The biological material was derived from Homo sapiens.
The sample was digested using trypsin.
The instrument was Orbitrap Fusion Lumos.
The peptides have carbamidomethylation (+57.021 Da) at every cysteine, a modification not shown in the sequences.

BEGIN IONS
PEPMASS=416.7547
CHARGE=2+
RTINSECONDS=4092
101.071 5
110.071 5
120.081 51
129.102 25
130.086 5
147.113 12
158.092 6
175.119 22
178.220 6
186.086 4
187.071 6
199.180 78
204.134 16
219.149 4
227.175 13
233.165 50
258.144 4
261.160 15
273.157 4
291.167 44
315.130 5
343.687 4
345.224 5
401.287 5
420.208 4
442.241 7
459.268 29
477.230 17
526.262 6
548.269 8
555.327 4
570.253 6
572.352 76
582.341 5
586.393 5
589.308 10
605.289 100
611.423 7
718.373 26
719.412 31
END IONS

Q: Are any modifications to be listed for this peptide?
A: No reportable modification.

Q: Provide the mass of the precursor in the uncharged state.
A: M = (m/z − 1.00728) × 2 = 831.495 Da.

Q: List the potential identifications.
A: LFINGLR - 0.98

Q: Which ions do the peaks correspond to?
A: imm. F at 120.08, y1-17 at 158.09, y1 at 175.12, a2 at 233.17, b2 at 261.16, y3 at 345.22, y4-17 at 442.24, y4 at 459.27, y5-17 at 555.33, y5 at 572.35, y6 at 719.41

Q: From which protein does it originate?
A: UDP-glucose:glycoprotein glucosyltransferase 2 (UGGT2, Q9NYU1), residues 379 to 385; the same sequence is also encoded elsewhere (other genes: 1).